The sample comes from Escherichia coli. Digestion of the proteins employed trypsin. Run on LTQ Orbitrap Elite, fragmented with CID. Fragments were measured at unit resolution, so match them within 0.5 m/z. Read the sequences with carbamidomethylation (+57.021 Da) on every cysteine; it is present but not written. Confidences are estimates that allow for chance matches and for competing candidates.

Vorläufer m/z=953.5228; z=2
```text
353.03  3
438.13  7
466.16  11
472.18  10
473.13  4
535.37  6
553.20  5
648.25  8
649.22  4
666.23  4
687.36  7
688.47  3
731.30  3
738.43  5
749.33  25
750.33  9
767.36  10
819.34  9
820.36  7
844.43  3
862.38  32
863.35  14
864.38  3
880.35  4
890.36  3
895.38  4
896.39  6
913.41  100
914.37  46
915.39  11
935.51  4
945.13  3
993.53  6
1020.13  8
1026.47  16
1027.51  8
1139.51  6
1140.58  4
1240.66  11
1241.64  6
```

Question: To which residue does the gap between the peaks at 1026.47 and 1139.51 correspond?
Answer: Peak-to-peak difference 113.04; matches leucine or isoleucine (L/I), residue mass 113.08.

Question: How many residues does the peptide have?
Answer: Residue count: 19.

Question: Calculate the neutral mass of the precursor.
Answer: First m/z − 1.00728, then × 2: 1905.031 Da.

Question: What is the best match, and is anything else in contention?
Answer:
1. (pyro)-QGSPLSLTLIPESKPGNGK: 99%

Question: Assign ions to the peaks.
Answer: y9 913.41; y9 13C 914.37; b9-H2O 862.38; b8-H2O 749.33; y10 1026.47; b5 466.16; y12 1240.66; y5 472.18; b8 767.36; b7-H2O 648.25; y10 13C 1027.51; y7 687.36; a5 438.13; b10 993.53; y9-NH3 896.39; y11 1139.51; y12 13C 1241.64; b6 553.20; b9 880.35; y9-H2O 895.38; y11 13C 1140.58; y5 13C 473.13; b7 666.23; y7 13C 688.47; b4 353.03

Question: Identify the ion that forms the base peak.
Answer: m/z 913.41 is assigned as y9, that is, the last 9 residues (PESKPGNGK), charge 1+.

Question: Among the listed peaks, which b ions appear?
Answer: b4, b5, b6, b7, b8, b9 and b10.

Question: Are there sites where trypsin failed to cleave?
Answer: It has none.

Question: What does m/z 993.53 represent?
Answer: The ion b10 gives the peak at m/z 993.53; it corresponds to the first 10 residues (QGSPLSLTLI), charge 1+.